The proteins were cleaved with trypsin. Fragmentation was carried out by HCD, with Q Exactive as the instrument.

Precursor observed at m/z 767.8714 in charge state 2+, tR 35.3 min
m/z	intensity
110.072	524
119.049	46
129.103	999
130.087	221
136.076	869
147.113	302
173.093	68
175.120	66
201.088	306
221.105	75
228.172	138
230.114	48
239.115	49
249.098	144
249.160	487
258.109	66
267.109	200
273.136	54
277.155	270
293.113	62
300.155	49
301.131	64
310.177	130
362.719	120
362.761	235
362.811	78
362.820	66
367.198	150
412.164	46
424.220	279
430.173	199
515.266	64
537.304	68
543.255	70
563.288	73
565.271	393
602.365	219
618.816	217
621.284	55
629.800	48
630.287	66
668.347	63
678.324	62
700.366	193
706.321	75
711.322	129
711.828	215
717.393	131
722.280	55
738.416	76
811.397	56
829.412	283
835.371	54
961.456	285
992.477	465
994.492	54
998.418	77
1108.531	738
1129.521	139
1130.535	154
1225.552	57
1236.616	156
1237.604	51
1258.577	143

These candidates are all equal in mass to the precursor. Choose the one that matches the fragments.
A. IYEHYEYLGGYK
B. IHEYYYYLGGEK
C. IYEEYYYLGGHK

A - IYEHYEYLGGYK. Matched b and y ions per candidate: 19 for A, 7 for B and 7 for C.

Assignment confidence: 0.99
Assigned peaks: [(110.072, "imm(H)"), (129.103, "y1-H2O"), (130.087, "y1-NH3"), (136.076, "imm(Y)"), (147.113, "y1"), (239.115, "int(EH-CO)"), (249.098, "int(EH-H2O)"), (249.160, "a2"), (267.109, "int(EH)"), (273.136, "int(HY-CO)"), (277.155, "b2"), (293.113, "int(YE)"), (301.131, "int(HY)"), (310.177, "y2"), (367.198, "y3"), (412.164, "int(YEH-H2O)"), (424.220, "y4"), (430.173, "int(YEH)"), (515.266, "a4"), (537.304, "y5"), (543.255, "b4"), (565.271, "y9²⁺"), (621.284, "y10-NH3²⁺"), (629.800, "y10²⁺"), (678.324, "a5"), (700.366, "y6"), (706.321, "b5"), (711.322, "y11²⁺"), (711.828, "y11²⁺ iso1"), (811.397, "y7-H2O"), (829.412, "y7"), (835.371, "b6"), (992.477, "y8"), (998.418, "b7"), (1129.521, "y9"), (1225.552, "b10"), (1258.577, "y10")]